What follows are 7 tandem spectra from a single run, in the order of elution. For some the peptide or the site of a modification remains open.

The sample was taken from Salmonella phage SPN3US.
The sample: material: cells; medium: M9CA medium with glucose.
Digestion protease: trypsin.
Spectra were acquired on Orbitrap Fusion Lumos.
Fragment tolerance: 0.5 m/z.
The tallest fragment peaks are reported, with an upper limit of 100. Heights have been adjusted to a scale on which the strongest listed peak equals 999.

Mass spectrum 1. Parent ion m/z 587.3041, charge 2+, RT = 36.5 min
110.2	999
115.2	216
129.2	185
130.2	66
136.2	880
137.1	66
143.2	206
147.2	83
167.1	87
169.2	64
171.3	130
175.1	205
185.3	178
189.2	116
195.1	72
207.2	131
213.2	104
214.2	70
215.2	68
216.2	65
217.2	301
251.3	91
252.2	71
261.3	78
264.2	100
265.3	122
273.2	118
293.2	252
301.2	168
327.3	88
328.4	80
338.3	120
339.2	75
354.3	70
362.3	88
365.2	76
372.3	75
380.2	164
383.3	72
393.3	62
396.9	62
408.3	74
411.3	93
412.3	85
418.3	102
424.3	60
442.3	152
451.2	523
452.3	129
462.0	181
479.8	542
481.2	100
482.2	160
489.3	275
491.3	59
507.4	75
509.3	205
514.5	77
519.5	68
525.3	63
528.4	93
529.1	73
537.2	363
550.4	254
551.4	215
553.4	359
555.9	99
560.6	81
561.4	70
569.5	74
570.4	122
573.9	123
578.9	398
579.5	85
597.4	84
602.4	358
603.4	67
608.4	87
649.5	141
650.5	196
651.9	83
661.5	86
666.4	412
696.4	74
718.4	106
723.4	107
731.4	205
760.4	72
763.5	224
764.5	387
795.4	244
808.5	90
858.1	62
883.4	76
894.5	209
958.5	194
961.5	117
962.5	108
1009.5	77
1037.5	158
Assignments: y1 +R = 175.1, y2 +Y = 338.3, y3 +I = 451.2, y4 +V = 550.4, y5 +V = 649.5, y6 +N[Deamidated] = 764.5, y8 +GH = 958.5, y8^2 = 479.8, y9^2 +N = 537.2, b3 +TNG = 273.2, b5 +HN[Deamidated] = 525.3, b7 +VV = 723.4, imm H = 110.2, imm Y = 136.2, y3 iso1 = 452.3
Proposed sequence: TNGHN[Deamidated]VVIYR
Match probability: 0.80
Also possible: TN[Deamidated]GHNVVIYR - 0.10
The fragments leave the site open.

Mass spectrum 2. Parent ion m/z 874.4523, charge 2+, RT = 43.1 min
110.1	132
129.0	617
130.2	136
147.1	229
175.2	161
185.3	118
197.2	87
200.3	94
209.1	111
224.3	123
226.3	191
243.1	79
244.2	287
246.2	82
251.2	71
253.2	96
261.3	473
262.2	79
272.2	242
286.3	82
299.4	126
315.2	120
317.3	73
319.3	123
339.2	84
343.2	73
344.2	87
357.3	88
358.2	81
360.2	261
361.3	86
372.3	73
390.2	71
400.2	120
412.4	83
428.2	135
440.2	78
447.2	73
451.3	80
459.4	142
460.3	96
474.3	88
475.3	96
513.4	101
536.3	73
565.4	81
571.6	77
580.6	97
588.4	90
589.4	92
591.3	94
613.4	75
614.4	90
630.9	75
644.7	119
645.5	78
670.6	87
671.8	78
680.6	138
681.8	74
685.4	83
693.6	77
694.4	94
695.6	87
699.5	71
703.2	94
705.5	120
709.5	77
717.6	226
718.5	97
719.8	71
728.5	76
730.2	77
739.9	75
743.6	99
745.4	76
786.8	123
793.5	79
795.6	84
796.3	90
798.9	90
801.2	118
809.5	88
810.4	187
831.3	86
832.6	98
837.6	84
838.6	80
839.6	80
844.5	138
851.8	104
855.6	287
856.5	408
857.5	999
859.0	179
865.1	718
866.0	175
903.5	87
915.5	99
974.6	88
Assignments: y1 +K = 147.1, y2 +N = 261.3, y3 +V = 360.2, y5 +EV = 588.4, b2 +[Delta:H(2)C(2)]-AK = 226.3, b3 +L = 339.2, b5 +HD = 591.3, y1-H2O = 129.0, y2-H2O = 243.1, y2-NH3 = 244.2, y3-NH3 = 343.2, b2-NH3 = 209.1, y4 or b4-NH3 = 459.4, prec-H2O^2 = 865.1, imm H = 110.1, y3 iso1 = 361.3
Proposed sequence: [Delta:H(2)C(2)]-AKLHDYYKDEVVNK
Match probability: 0.80
Also possible: anything else - 0.20

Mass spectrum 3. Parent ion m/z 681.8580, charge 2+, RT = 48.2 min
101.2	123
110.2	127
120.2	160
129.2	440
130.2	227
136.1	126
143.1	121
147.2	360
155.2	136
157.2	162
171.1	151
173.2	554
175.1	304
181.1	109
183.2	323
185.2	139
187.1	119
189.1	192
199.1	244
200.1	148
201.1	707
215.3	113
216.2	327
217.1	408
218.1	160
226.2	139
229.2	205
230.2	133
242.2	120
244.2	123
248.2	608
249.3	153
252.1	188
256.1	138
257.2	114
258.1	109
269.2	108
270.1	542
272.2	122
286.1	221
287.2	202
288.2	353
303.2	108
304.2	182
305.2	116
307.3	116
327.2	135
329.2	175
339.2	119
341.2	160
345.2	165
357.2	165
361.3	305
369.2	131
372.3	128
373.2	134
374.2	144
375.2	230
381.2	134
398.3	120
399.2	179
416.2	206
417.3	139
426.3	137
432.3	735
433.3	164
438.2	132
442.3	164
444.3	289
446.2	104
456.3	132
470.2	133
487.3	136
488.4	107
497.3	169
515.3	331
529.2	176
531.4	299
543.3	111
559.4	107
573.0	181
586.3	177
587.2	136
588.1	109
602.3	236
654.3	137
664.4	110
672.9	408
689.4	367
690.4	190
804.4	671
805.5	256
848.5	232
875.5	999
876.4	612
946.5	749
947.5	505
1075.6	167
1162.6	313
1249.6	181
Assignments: y1 +K = 147.2, y2 +T = 248.2, y3 +I = 361.3, y4 +A = 432.3, y5 +V = 531.4, y6 +A = 602.3, y7 +S = 689.4, y8 +D = 804.4, y9 +A = 875.5, y10 +A = 946.5, y11 +Q[Deamidated] = 1075.6, y12 +S = 1162.6, y13 +S = 1249.6, b2 +LS = 201.1, b3 +S = 288.2, y1-H2O = 129.2, b2-H2O = 183.2, b3-H2O = 270.1, b4-H2O = 399.2, b5-H2O = 470.2, a2 = 173.2, prec-H2O^2 = 672.9, y4 iso1 = 433.3, y7 iso1 = 690.4, y8 iso1 = 805.5, y9 iso1 = 876.4, y10 iso1 = 947.5
Proposed sequence: LSSQ[Deamidated]AADSAVAITK
Match probability: 0.85
Also possible: anything else - 0.15
Protein: Uncharacterized protein (SPN3US_0053, G5DEE6); Location: 223-236

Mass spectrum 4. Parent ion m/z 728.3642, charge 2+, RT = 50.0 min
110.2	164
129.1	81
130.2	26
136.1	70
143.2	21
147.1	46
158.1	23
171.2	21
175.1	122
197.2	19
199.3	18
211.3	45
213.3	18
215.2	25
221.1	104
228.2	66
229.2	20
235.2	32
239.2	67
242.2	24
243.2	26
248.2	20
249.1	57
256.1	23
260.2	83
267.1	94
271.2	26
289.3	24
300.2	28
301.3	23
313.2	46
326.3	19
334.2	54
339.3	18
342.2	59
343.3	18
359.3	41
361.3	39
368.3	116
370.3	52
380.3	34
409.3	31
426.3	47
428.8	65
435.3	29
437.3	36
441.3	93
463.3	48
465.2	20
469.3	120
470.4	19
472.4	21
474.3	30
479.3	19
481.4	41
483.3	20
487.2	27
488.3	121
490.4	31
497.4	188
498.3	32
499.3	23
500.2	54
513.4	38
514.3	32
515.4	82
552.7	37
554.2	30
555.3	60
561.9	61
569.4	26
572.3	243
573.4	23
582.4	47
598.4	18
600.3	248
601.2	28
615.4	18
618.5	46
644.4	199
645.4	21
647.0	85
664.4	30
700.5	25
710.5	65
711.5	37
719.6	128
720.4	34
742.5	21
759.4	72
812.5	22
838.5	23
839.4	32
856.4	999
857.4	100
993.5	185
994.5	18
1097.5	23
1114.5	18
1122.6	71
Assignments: y1 +R = 175.1, y3 +AL = 359.3, y5 +GV = 515.4, y6 +E = 644.4, y7 +D = 759.4, y8 +P = 856.4, y9 +H = 993.5, y10 +E = 1122.6, y12^2 +GI = 647.0, b2 +YG = 221.1, b3 +I = 334.2, b4 +E = 463.3, b5 +H = 600.3, b7 +PD = 812.5, b10 +EGV = 1097.5, y1-NH3 = 158.1, y2-NH3 = 271.2, y3-NH3 = 342.2, y4-NH3 = 441.3, y7-NH3 = 742.5, y8-H2O = 838.5, y8-NH3 = 839.4, y9-H2O^2 = 488.3, b5-H2O = 582.4, a4 = 435.3, a5 = 572.3, y5-H2O or y9^2 = 497.4, prec-H2O^2 = 719.6, imm H = 110.2, b5 iso1 = 601.2, y6 iso1 = 645.4, y8 iso1 = 857.4, y9 iso1 = 994.5
Proposed sequence: YGIEHPDEGVALR
Match probability: 0.99

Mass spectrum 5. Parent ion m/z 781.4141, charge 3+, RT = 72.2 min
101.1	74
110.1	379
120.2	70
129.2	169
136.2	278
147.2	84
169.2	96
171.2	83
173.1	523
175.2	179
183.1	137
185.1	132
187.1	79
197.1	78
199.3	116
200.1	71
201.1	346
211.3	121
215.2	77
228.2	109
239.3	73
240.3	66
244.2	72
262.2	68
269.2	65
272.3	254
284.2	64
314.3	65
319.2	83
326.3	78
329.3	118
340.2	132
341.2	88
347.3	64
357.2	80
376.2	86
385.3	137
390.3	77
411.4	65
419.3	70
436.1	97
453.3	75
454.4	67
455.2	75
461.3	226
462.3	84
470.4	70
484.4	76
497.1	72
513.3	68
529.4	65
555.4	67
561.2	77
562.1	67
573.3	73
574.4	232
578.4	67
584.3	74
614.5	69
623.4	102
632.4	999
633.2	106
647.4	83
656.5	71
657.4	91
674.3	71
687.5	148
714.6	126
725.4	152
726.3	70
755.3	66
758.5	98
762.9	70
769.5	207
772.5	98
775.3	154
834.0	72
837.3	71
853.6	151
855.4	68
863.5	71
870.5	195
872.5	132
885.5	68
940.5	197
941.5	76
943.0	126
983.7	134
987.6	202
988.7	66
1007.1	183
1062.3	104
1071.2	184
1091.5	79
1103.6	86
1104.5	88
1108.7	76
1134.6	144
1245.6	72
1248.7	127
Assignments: y1 +R = 175.2, y5 = 632.4, y6 +H = 769.5, y6^2 = 385.3, y7 +T = 870.5, y8 +L = 983.7, y10^2 +AI = 584.3, y14^2 = 834.0, y16^2 +SM = 943.0, y17^2 +Q = 1007.1, y18^2 +Q = 1071.2, y18^3 = 714.6, b2 +SI = 201.1, b3 +Q = 329.3, b11 = 1245.6, b11^2 = 623.4, y3-NH3 = 419.3, y18-H2O^2 = 1062.3, b2-H2O = 183.1, b6-H2O = 657.4, a2 = 173.1, a6 = 647.4, prec-H2O^3 = 775.3, imm H = 110.1, imm F = 120.2, y5 iso1 = 633.2
Proposed sequence: SIQQSMLRDDAILTHPVFNR as its M+1 isotope
Match probability: 0.90

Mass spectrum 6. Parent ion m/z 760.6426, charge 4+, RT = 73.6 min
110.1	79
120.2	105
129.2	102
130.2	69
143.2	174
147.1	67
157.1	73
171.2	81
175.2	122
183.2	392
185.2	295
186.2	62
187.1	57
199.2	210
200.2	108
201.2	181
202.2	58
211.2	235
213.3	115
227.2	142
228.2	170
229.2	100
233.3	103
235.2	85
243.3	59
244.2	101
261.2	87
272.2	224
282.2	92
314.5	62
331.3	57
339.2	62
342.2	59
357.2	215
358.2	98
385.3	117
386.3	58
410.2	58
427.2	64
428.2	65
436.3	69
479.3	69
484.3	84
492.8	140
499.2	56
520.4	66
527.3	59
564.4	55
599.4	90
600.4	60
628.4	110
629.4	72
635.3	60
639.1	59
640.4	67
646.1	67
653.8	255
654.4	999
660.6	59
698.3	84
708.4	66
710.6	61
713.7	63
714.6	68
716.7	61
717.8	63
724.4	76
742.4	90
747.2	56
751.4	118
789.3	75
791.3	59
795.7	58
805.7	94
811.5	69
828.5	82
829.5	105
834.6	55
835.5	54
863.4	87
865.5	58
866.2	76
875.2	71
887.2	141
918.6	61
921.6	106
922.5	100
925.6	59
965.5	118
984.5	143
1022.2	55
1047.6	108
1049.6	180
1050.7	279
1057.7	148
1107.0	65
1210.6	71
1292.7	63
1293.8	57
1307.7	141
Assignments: y1 +K = 147.1, y4 +FNR = 564.4, y5 +C[Carbamidomethyl] = 724.4, y6 +Y = 887.2, y7 +P = 984.5, y7^2 = 492.8, y13^2 = 865.5, y15^2 +AE = 965.5, y16^2 +L = 1022.2, y17^2 +A = 1057.7, y18^2 +V = 1107.0, y21^3 +TTA = 829.5, y22^3 +T = 863.4, b2 +GI = 171.2, b7 = 654.4, b10 +TAV = 925.6, y1-H2O = 129.2, imm H = 110.1, imm F = 120.2
Proposed sequence: GIPIATTTAVALAEHHDKDLPYC[Carbamidomethyl]FNRK as its M+1 isotope
Match probability: 0.98

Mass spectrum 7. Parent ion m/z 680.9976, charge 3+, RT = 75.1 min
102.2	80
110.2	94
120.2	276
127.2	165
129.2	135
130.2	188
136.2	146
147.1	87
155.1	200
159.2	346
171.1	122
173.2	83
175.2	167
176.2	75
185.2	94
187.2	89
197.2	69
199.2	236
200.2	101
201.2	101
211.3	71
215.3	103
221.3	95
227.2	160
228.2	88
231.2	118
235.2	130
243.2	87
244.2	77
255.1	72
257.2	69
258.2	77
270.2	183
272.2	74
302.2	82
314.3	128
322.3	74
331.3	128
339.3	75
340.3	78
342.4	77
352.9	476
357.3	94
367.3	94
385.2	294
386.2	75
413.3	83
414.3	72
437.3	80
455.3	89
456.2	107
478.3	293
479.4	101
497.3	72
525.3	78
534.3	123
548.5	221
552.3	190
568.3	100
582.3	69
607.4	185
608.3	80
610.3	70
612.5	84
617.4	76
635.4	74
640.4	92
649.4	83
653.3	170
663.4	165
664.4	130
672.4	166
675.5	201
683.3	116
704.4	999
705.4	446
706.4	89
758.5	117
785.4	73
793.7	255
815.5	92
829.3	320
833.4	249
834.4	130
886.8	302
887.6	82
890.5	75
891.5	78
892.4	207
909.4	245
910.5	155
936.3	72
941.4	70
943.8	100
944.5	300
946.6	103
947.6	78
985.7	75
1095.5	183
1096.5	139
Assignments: y1 +R = 175.2, y3 +GV = 331.3, y4 +F = 478.3, y5 +E = 607.4, y6 +P = 704.4, y6^2 = 352.9, y7 +E = 833.4, y8 +L = 946.6, y13^2 = 793.7, y14^2 +A = 829.3, y15^2 +D = 886.8, b2 +[Delta:H(2)C(2)]-AG = 155.1, b3 +D = 270.2, b4 +D = 385.2, b5 +A = 456.2, b7 +AR = 683.3, b7^2 = 342.4, b9 +PE = 909.4, b9^2 = 455.3, b10 +W = 1095.5, b10^2 = 548.5, y2-NH3 = 257.2, b9-H2O = 891.5, a2 = 127.2, imm F = 120.2, imm W = 159.2, b4 iso1 = 386.2, y4 iso1 = 479.4, y5 iso1 = 608.3, y6 iso1 = 705.4, y7 iso1 = 834.4, b9 iso1 = 910.5, y8 iso1 = 947.6, b10 iso1 = 1096.5
Proposed sequence: [Delta:H(2)C(2)]-AGDDAARPEWLEPEFGVR
Match probability: 0.85
Also possible: anything else - 0.15